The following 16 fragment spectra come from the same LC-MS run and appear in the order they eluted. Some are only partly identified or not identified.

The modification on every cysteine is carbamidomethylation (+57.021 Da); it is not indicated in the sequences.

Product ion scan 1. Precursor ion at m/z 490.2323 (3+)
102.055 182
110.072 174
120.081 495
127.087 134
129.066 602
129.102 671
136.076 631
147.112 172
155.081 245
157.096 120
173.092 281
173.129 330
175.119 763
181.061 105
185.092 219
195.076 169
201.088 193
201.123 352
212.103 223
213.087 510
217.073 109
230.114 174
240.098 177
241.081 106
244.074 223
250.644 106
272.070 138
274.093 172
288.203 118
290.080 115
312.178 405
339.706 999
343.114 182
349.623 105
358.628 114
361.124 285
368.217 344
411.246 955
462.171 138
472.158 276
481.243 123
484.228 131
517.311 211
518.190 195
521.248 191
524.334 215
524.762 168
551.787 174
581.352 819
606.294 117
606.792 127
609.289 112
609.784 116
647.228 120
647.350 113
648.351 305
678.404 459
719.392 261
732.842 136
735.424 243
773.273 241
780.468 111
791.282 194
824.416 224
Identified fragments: 175.119: y1 +R, 312.178: y2 +H, 411.246: y3 +V, 524.334: y4 +I, 581.352: y5 +G, 678.404: y6 +P, 339.706: y6++, 735.424: y7 +G, 368.217: y7++, 524.762: y10++ +D[-18.0106]ES, 606.294: y11++ +Y, 518.190: b4, 647.228: b5 +E, 791.282: b7 +SG, 240.098: b2-H2O, 241.081: b2-NH3, 773.273: b7-H2O, 230.114: a2, 484.228: parent-H2O+++, 127.087: internal GP-CO, 155.081: internal GP, 212.103: internal GPG, 102.055: imm E, 110.072: imm H, 136.076: imm Y, 606.792: y11++ isotope
Call: QEYD[-18.0106]ESGPGIVHR, medium, 65%; QEYDE[-18.0106]SGPGIVHR, very low, 20%
Localization is not certain.
Source protein: Actin (PSYICH_LOCUS1990, A0A9P0G364)
Measured neutral mass: 1467.675 Da

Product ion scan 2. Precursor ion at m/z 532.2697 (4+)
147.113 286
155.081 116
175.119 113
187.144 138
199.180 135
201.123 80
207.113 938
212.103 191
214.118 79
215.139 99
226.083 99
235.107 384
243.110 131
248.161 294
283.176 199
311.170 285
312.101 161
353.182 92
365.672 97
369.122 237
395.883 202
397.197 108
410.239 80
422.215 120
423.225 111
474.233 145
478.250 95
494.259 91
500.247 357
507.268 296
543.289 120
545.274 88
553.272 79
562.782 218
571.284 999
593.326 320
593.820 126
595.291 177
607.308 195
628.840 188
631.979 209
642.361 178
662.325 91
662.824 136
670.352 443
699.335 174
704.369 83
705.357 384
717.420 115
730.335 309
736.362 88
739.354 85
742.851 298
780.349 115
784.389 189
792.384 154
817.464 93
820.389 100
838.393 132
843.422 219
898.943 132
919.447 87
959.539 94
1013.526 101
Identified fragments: 147.113: y1 +K, 248.161: y2 +T, 478.250: y4 +TE, 730.335: y6 +HD, 365.672: y6++, 843.422: y7 +I, 422.215: y7++, 1013.526: y9 +GI, 507.268: y9++, 607.308: y11++ +AE, 500.247: b4, 571.284: b5 +A, 670.352: b6 +V, 784.389: b7 +N, 562.782: y10-H2O++, 662.325: y12-H2O++, 662.824: y12-NH3++, 553.272: b5-H2O, 543.289: a5, 642.361: a6
Call: DRVEAVNQAEGIIHDTETK picked at isotope +1, high, 99%
Theoretical neutral mass: 2124.0447 Da
Source protein: Heat shock 70 kDa protein cognate 5 (PSYICH_LOCUS1423, A0A9P0G7L8)
Measured neutral mass: 2125.050 Da (M+1 peak)

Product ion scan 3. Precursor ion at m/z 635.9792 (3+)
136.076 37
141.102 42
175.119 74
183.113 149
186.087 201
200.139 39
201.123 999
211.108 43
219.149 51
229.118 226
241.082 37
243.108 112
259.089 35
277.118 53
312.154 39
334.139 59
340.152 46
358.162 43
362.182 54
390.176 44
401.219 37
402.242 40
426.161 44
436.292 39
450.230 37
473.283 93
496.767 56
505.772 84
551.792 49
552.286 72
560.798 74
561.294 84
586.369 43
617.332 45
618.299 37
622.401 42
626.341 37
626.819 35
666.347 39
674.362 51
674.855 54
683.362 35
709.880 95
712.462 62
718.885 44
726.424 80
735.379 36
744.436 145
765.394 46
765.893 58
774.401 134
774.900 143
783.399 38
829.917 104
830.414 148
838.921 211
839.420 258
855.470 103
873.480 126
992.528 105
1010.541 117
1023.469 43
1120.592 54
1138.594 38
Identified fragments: no ion series assigned
Call: no confident match
Measured neutral mass: 1904.916 Da

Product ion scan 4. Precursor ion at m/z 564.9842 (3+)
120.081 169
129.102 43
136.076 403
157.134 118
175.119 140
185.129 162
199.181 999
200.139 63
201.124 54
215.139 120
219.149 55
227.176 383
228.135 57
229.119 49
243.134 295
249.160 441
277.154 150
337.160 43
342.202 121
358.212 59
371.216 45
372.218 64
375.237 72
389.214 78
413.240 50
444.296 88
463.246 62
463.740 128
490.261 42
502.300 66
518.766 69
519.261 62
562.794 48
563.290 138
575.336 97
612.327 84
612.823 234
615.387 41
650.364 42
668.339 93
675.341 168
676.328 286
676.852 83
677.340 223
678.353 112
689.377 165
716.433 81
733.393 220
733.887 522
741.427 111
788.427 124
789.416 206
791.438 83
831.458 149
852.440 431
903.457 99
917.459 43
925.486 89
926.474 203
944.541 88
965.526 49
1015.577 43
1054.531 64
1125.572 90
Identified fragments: 175.119: y1 +R, 375.237: y3 +TV, 490.261: y4 +N[+0.9840], 676.328: y6 +GE, 789.416: y7 +L, 926.474: y8 +H, 463.740: y8++, 1054.531: y9 +Q, 1125.572: y10 +A, 563.290: y10++, 612.823: y11++ +V, 677.340: y12++ +E, 733.887: y13++ +L, 227.176: b2 +LI, 358.212: y3-NH3, 518.766: y9-H2O++, 519.261: y9-NH3++, 668.339: y12-H2O++, 199.181: a2, 201.124: internal TV, 215.139: internal LE-CO, 229.119: internal EV, 243.134: internal LE, 342.202: internal LEV, 413.240: internal LEVA
Call: LILEVAQHLGEN[+0.9840]TVR, fairly high, 90%
Theoretical neutral mass: 1691.9206 Da
Precursor mass error: +6.0 ppm
Source protein: ATP synthase subunit beta (PSYICH_LOCUS10510, A0A9P0GE64)
Measured neutral mass: 1691.931 Da

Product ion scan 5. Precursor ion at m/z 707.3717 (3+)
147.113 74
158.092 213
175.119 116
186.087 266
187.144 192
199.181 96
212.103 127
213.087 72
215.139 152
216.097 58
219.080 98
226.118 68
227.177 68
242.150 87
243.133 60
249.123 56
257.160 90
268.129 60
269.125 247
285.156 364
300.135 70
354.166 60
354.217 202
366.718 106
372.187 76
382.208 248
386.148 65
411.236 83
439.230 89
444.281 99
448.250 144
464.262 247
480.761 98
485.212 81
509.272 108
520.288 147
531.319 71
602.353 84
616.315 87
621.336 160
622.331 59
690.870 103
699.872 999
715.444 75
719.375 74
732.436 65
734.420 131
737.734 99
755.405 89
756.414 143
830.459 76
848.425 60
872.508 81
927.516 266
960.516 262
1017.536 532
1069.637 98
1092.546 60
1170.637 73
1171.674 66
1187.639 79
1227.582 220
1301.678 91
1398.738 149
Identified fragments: 147.113: y1 +K, 444.281: y4 +PIS, 531.319: y5 +S, 602.353: y6 +A, 715.444: y7 +L, 830.459: y8 +D, 927.516: y9 +P, 464.262: y9++, 215.139: b2 +TL, 848.425: b8, 1092.546: b10 +PF, 187.144: a2
Call: TLEPHVNGPFTPDLASPISK, high, 99%
Theoretical neutral mass: 2119.0950 Da
Precursor mass error: -0.8 ppm
Source protein: Aconitate hydratase, mitochondrial (PSYICH_LOCUS15597, A0A9P0GMS2)
Measured neutral mass: 2119.093 Da
Specificity: one end was not made by the enzyme

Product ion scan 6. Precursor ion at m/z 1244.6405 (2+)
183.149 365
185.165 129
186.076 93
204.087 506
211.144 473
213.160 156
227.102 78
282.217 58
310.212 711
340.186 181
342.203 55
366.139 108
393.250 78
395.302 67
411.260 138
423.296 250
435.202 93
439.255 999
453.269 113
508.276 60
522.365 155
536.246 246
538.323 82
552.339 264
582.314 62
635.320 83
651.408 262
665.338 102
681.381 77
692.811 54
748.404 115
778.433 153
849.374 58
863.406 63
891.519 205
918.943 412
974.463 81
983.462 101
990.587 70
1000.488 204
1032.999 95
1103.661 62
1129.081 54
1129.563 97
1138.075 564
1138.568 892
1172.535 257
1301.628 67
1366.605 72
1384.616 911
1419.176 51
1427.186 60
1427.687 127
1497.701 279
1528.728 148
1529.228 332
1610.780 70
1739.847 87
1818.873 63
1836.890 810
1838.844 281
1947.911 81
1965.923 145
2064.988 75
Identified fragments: 435.202: y3 +CQK, 536.246: y4 +T, 635.320: y5 +V, 748.404: y6 +L, 1000.488: y8 +HD, 1172.535: y10 +GD, 1384.616: y12 +PD, 692.811: y12++, 1497.701: y13 +L, 1610.780: y14 +I, 1836.890: y16 +PE, 918.943: y16++, 1965.923: y17 +E, 983.462: y17++, 2064.988: y18 +V, 1032.999: y18++, 1138.075: y20++ +PI, 213.160: b2 +IV, 310.212: b3 +P, 423.296: b4 +I, 522.365: b5 +V, 651.408: b6 +E, 990.587: b9 +PEI, 1103.661: b10 +L, 1366.605: y12-H2O, 1818.873: y16-H2O, 1947.911: y17-H2O, 974.463: y17-H2O++, 1129.563: y20-NH3++, 185.165: a2, 282.217: a3, 395.302: a4, 183.149: internal PI-CO, 211.144: internal PI, 227.102: internal EP, 340.186: internal PEI, 342.203: internal IVE, 439.255: internal PIVE, 453.269: internal PEIL, 1138.568: y20++ isotope
Call: IVPIVEPEILPDGDHDLVTCQK picked at isotope +1, high, 99%
Theoretical neutral mass: 2486.2727 Da
Source protein: Fructose-bisphosphate aldolase (PSYICH_LOCUS3347, A0A9P0G9X2)
Measured neutral mass: 2487.266 Da (M+1 peak)

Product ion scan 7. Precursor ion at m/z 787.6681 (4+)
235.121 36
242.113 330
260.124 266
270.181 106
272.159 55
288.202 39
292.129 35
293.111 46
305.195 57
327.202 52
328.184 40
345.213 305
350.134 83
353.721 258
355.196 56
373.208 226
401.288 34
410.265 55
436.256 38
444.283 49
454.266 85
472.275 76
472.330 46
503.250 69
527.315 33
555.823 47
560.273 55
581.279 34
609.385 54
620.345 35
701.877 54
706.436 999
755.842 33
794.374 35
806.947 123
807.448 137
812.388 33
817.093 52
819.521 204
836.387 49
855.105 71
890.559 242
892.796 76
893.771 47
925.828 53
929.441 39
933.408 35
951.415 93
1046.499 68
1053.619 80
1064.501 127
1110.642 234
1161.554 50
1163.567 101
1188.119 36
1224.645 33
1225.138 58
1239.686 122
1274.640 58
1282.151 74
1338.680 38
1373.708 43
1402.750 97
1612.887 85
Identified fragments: 288.202: y2 +LR, 401.288: y3 +I, 472.330: y4 +A, 609.385: y5 +H, 305.195: y5++, 706.436: y6 +P, 353.721: y6++, 819.521: y7 +L, 410.265: y7++, 890.559: y8 +A, 1053.619: y9 +Y, 527.315: y9++, 1110.642: y10 +G, 555.823: y10++, 1239.686: y11 +E, 620.345: y11++, 1402.750: y12 +Y, 701.877: y12++, 1612.887: y14 +PI, 806.947: y14++, 1224.645: y23++, 1282.151: y24++ +D, 855.105: y24+++, 925.828: y26+++ +VL, 260.124: b3 +TTG, 373.208: b4 +I, 472.275: b5 +V, 1338.680: b26++, 345.213: y6-NH3++, 242.113: b3-H2O, 355.196: b4-H2O, 454.266: b5-H2O, 444.283: a5, 235.121: internal PH, 270.181: internal GIV, 272.159: internal TGI, 292.129: internal GYA, 293.111: internal YE, 350.134: internal YEG, 503.250: internal PIYE, 560.273: internal PIYEG, 807.448: y14++ isotope, 1225.138: y23++ isotope
Call: TTGIVLDSGD[-18.0106]GVTHTVPIYEGYALPHAILR, low, 40%; TTGIVLDSGDGVTHT[-18.0106]VPIYEGYALPHAILR, very low, 15%; TTGIVLDSGDGVT[-18.0106]HTVPIYEGYALPHAILR, very low, 15%; TTGIVLD[-18.0106]SGDGVTHTVPIYEGYALPHAILR, very low, 10%
Localization is not certain.
Source protein: Actin (PSYICH_LOCUS1990, A0A9P0G364)
Measured neutral mass: 3146.643 Da

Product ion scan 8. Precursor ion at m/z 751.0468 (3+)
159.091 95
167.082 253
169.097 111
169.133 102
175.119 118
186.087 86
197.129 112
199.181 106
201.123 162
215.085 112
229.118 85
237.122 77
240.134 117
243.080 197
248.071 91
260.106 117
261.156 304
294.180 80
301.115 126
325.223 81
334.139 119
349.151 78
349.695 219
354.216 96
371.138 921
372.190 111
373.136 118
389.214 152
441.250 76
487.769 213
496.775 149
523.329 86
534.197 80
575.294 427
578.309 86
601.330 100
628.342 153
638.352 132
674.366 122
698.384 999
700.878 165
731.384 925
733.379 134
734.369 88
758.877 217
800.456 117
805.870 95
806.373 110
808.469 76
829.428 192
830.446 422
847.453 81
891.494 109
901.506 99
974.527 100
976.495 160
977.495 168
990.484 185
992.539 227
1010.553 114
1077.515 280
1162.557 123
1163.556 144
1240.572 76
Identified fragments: 261.156: y3 +GGK, 389.214: y4 +Q, 575.294: y5 +W, 674.366: y6 +V, 731.384: y7 +G, 830.446: y8 +V, 990.484: y9 +C, 1077.515: y10 +S, 1240.572: y11 +Y, 169.097: b2 +AP, 240.134: b3 +A, 523.329: b6 +IGI, 638.352: b7 +D, 1010.553: b11, 372.190: y4-NH3, 891.494: b10-H2O, 992.539: b11-H2O, 159.091: imm W
Call: APAIGIDLGTTYSCVGVWQGGK picked at isotope +1, high, 99%
Theoretical neutral mass: 2249.1151 Da
Source protein: Heat shock protein 70 (PSYICH_LOCUS95, A0A9P0CH00)
Measured neutral mass: 2250.119 Da (M+1 peak)

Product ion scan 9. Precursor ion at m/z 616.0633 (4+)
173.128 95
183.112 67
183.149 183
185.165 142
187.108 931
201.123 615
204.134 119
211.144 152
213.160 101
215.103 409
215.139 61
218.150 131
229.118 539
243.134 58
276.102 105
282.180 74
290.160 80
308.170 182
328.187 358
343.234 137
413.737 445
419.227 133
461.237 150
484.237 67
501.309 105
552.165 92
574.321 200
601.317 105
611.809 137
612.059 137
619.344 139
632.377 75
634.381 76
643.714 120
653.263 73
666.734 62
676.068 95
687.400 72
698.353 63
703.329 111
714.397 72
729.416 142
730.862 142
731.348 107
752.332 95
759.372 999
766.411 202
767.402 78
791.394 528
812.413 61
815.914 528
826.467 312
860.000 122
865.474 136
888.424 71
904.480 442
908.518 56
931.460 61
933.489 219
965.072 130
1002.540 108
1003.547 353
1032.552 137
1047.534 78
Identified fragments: 218.150: y2 +AK, 461.237: y4 +NE, 574.321: y5 +L, 687.400: y6 +L, 703.329: y12++, 601.317: b5, 714.397: b6 +L, 698.353: b12++, 812.413: b14++ +LD, 201.123: y2-NH3, 343.234: a3, 611.809: parent-NH3++++, 612.059: parent-NH3++++ isotope
Call: KLETELQTLHSDLDELLNEAK with a sodium ion in place of a proton (+21.982 Da) (unlocalised), low, 40%
Measured neutral mass: 2460.224 Da

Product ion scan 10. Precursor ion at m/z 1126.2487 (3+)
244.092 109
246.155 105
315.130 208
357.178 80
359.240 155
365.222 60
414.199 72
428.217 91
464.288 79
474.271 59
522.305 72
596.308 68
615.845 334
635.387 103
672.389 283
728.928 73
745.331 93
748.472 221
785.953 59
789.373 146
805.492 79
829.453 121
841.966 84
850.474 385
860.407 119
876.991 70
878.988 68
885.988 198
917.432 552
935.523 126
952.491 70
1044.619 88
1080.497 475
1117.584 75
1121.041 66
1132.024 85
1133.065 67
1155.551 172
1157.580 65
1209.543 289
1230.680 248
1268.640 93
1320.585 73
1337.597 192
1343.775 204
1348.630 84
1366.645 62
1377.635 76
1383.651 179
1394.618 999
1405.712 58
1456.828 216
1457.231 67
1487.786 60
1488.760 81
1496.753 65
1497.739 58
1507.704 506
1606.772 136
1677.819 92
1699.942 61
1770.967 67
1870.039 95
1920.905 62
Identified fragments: 246.155: y2 +AR, 359.240: y3 +I, 474.271: y4 +D, 789.373: y7 +S[+27.9949]AE, 860.407: y8 +A, 917.432: y9 +G, 1080.497: y10 +Y, 1209.543: y11 +E, 1337.597: y12 +Q, 1394.618: y13 +G, 1507.704: y14 +L, 1606.772: y15 +V, 1677.819: y16 +A, 1920.905: y18 +NE, 1496.753: y29++, 522.305: b5, 635.387: b6 +I, 748.472: b7 +I, 805.492: b8 +G, 1044.619: b11 +PAA, 1230.680: b13 +GE, 615.845: b13++, 1343.775: b14 +L, 672.389: b14++, 728.928: b15++ +I, 785.953: b16++ +N, 1699.942: b17 +E, 850.474: b17++, 1770.967: b18 +A, 885.988: b18++, 1870.039: b19 +V, 935.523: b19++, 1320.585: y12-NH3, 841.966: b17-NH3++, 876.991: b18-H2O++, 244.092: internal NE, 315.130: internal NEA, 357.178: internal INE, 414.199: internal NEAV, 428.217: internal INEA
Call: ILGTHIIGPAAGELINEAVLGQEYGAS[+27.9949]AEDIAR, fairly high, 85%
Theoretical neutral mass: 3375.7310 Da
Precursor mass error: -2.0 ppm
Source protein: Dihydrolipoyl dehydrogenase (PSYICH_LOCUS2886, A0A9P0G820)
Measured neutral mass: 3375.724 Da

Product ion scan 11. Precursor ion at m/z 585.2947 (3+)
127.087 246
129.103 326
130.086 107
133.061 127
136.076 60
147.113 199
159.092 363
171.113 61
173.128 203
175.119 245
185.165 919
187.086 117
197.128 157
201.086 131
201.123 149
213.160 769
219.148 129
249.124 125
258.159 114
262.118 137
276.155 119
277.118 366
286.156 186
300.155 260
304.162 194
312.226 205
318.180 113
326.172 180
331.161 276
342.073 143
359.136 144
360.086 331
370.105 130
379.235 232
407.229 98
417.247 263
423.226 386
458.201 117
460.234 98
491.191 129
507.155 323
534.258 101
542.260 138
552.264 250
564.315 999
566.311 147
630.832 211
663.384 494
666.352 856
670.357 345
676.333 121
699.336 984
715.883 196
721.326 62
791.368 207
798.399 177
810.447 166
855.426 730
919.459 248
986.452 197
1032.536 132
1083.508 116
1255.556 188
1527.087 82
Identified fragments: 147.113: y1 +K, 276.155: y2 +E, 423.226: y3 +F, 552.264: y4 +E, 699.336: y5 +F, 798.399: y6 +V, 855.426: y7 +G, 986.452: y8 +M, 1083.508: y9 +P, 542.260: y9++, 1255.556: y11 +N[+0.9840]G, 721.326: y12++ +W, 213.160: b2 +VI, 312.226: b3 +V, 670.357: b6 +WN[+0.9840]G, 129.103: y1-H2O, 130.086: y1-NH3, 534.258: y4-H2O, 185.165: a2, 359.136: internal WN[+0.9840]G, 458.201: internal VWN[+0.9840]G, 159.092: imm W
Call: VIVWN[+0.9840]GPMGVFEFEK picked at isotope +1, fairly high, 90%
Theoretical neutral mass: 1751.8593 Da
Source protein: Phosphoglycerate kinase (PSYICH_LOCUS11783, A0A9P0D9P9)
Measured neutral mass: 1752.862 Da (M+1 peak)

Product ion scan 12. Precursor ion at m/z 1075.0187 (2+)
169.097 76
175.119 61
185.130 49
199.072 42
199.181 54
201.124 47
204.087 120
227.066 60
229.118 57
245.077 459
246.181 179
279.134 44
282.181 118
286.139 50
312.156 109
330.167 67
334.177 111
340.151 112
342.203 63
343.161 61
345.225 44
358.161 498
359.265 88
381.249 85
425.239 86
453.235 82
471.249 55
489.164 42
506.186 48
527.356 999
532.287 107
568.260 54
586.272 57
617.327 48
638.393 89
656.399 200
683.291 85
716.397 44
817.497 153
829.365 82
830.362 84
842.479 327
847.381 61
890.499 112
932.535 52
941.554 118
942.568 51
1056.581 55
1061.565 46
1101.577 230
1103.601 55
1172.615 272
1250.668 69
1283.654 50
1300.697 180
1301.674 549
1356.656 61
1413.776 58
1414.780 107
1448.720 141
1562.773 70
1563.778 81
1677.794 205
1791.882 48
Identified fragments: 246.181: y2 +VK, 359.265: y3 +I, 527.356: y5 +PA, 656.399: y6 +E, 842.479: y7 +W, 941.554: y8 +V, 1101.577: y9 +C, 1172.615: y10 +A, 1448.720: y12 +FE, 1562.773: y13 +N, 1677.794: y14 +D, 245.077: b2 +ED, 358.161: b3 +I, 471.249: b4 +I, 586.272: b5 +D, 847.381: b7 +NF, 638.393: y6-H2O, 1283.654: y11-H2O, 227.066: b2-H2O, 340.151: b3-H2O, 453.235: b4-H2O, 568.260: b5-H2O, 683.291: b6-NH3, 830.362: b7-NH3, 330.167: a3, 169.097: internal PA, 185.130: internal AI, 201.124: internal DI-CO, 229.118: internal DI, 282.181: internal PAI, 342.203: internal DII, 343.161: internal IDN, 381.249: internal PAIV, 506.186: internal DNFE, 1563.778: y13 isotope
Call: EDIIDNFEACVWEPAIVK picked at isotope +1, high, 99%
Theoretical neutral mass: 2147.0245 Da
Source protein: T-complex protein 1 subunit eta (PSYICH_LOCUS4413, A0A9P0CRP6)
Measured neutral mass: 2148.023 Da (M+1 peak)

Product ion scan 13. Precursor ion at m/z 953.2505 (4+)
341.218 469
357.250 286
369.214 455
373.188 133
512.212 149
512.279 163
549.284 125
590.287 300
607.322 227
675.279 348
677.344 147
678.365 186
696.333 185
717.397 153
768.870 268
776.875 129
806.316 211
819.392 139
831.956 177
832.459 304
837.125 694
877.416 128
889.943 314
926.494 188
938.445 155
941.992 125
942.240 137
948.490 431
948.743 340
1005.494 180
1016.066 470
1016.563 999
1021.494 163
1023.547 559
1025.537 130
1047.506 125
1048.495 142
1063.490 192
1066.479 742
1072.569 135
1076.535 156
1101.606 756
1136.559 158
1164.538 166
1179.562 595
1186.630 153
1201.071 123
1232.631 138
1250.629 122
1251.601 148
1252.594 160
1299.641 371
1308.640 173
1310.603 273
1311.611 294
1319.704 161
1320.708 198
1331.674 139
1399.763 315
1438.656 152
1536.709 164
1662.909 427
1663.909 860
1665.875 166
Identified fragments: 357.250: y3 +PIK, 1319.704: y11, 1662.909: y14 +PFV, 831.956: y14++, 1016.066: y18++, 607.322: b5, 1066.479: b9, 1179.562: b10 +I, 590.287: b10++, 1310.603: b11 +M, 1438.656: b12 +Q, 889.943: b15++ +LNL, 948.490: parent-H2O++++, 948.743: parent-NH3++++, 341.218: internal LNL, 369.214: internal LPTG, 373.188: internal QIM, 832.459: y14++ isotope, 1016.563: y18++ isotope, 1311.611: b11 isotope, 1320.708: y11 isotope, 1663.909: y14 isotope
Call: HLDQLTDDQIMQLNLPTGIPFVYTLDDNLKPIK picked at isotope +1, medium, 70%; HLDQLTDDQIMQLNLPTGIPFVYTLDDN[+0.9840]LKPIK, very low, 10%
A deamidated peptide is hard to tell from a heavier isotope of the unmodified one.
Source protein: Phosphoglycerate mutase (PSYICH_LOCUS4495, A0A9P0CMQ4)
Measured neutral mass: 3808.973 Da (M+1 peak)

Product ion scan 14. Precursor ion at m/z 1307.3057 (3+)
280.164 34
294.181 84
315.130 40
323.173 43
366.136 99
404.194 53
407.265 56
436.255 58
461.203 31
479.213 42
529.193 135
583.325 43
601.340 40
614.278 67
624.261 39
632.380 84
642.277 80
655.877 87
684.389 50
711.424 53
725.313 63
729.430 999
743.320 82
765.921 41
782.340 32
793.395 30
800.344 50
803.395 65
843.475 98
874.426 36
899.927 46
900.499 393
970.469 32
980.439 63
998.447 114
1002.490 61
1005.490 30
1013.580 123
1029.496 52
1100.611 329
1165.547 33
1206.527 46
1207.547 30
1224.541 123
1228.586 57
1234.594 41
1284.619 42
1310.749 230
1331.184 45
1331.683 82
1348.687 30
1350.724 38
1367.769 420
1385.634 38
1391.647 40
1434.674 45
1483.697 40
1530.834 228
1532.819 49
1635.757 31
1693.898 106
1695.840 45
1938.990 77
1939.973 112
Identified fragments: 294.181: y2 +FK, 407.265: y3 +L, 632.380: y5 +PQ, 729.430: y6 +P, 843.475: y7 +N, 900.499: y8 +G, 1013.580: y9 +I, 1100.611: y10 +S, 1310.749: y12 +PI, 655.877: y12++, 1367.769: y13 +G, 684.389: y13++, 1530.834: y14 +Y, 765.921: y14++, 1693.898: y15 +Y, 1348.687: y24++, 529.193: b4, 642.277: b5 +I, 743.320: b6 +T, 800.344: b7 +G, 998.447: b9 +PT, 1224.541: b11 +PE, 1434.674: b13 +PL, 1635.757: b15 +SN, 624.261: b5-H2O, 725.313: b6-H2O, 782.340: b7-H2O, 980.439: b9-H2O, 1206.527: b11-H2O, 323.173: internal PPQ, 436.255: internal PPQL, 479.213: internal SYDI, 583.325: internal PPQLF
Call: YSYDITGPTPEPLSNYLDAQ[+0.9840]YYGPISIGNPPQLFK, low, 40%; YSYDITGPTPEPLSNYLDAQYYGPISIGNPPQLFK picked at isotope +1, very low, 25%; YSYDITGPTPEPLSN[+0.9840]YLDAQYYGPISIGNPPQLFK, very low, 20%
A deamidated peptide is hard to tell from a heavier isotope of the unmodified one.
Source protein: Peptidase A1 domain-containing protein (PSYICH_LOCUS2317, A0A9P0CCU8)
Measured neutral mass: 3918.895 Da

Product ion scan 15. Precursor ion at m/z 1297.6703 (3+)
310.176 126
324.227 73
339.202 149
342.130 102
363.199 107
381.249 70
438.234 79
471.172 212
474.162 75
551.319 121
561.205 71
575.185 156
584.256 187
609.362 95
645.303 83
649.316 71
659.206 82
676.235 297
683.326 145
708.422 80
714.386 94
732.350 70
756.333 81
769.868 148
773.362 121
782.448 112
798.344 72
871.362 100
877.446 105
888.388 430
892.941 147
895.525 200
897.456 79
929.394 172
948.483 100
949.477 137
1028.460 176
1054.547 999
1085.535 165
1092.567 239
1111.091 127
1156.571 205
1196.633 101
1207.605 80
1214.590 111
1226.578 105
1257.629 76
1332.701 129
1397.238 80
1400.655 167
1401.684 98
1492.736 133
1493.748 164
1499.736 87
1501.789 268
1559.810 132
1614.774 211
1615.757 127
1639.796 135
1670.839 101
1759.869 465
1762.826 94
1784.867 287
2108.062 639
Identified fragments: 310.176: y2 +YK, 438.234: y3 +Q, 551.319: y4 +L, 714.386: y5 +Y, 877.446: y6 +Y, 948.483: y7 +A, 1085.535: y8 +H, 1214.590: y9 +E, 1400.655: y10 +W, 1614.774: y12 +DV, 1784.867: y14 +GI, 892.941: y14++, 949.477: y15++ +L, 2108.062: y17 +PL, 1054.547: y17++, 1111.091: y18++ +I, 1332.701: y23++, 1501.789: y26++ +PLQ, 645.303: b6, 773.362: b7 +Q, 888.388: b8 +D, 1226.578: b11 +PLQ, 1499.736: b14 +ATT, 756.333: b7-NH3, 871.362: b8-NH3, 324.227: internal LIP, 339.202: internal PLQ, 381.249: internal GLIP, 609.362: internal PLLGID
Call: IVTCGNQDPLQATTGLIPLLGIDVWEHAYYLQYK picked at isotope +1, high, 98%
Theoretical neutral mass: 3888.9760 Da
Source protein: Superoxide dismutase (PSYICH_LOCUS7452, A0A9P0CQ10)
Measured neutral mass: 3889.989 Da (M+1 peak)

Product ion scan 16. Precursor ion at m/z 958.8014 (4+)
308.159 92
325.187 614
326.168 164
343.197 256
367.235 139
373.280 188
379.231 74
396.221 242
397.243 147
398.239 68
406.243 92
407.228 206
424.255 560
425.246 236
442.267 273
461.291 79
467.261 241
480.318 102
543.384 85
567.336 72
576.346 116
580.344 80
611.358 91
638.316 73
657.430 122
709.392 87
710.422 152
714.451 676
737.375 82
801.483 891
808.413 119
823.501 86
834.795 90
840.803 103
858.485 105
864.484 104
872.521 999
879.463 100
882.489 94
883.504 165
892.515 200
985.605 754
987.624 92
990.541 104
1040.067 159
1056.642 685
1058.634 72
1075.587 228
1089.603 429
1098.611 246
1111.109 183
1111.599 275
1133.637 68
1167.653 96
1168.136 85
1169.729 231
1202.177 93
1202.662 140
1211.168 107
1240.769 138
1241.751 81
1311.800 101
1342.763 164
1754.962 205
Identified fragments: 373.280: y3 +LLK, 543.384: y5 +GL, 657.430: y6 +N, 714.451: y7 +G, 801.483: y8 +S, 872.521: y9 +A, 985.605: y10 +I, 1056.642: y11 +A, 1169.729: y12 +L, 1240.769: y13 +A, 1311.800: y14 +A, 343.197: b3 +QIT, 442.267: b4 +V, 892.515: b16++, 1098.611: b20++, 1211.168: b22++ +PQ, 325.187: b3-H2O, 326.168: b3-NH3, 424.255: b4-H2O, 883.504: b16-H2O++, 1089.603: b20-H2O++, 1202.662: b22-NH3++, 367.235: internal VPIG, 396.221: internal PQVA, 398.239: internal NGLL, 467.261: internal PQVAA, 480.318: internal PIGVL, 580.344: internal PQVAAL, 611.358: internal PIGVLM, 638.316: internal PDSLPQ
Call: QITVPIGVLMVIFESRPDSLPQVAALAIASGNGLLLK picked at isotope +1, fairly high, 90%
Theoretical neutral mass: 3830.1744 Da
Source protein: Uncharacterized protein (PSYICH_LOCUS665, A0A9P0CKB1)
Measured neutral mass: 3831.176 Da (M+1 peak)

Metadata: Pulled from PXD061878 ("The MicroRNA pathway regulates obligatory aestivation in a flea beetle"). Taxon: Psylliodes chrysocephalus. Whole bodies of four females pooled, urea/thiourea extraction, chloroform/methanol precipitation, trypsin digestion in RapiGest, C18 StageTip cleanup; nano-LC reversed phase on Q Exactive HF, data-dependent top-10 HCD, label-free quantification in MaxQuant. Sample details: material: whole body, adult females (pool of 4). Digestion was done with trypsin. For these spectra the fragmentation method was HCD.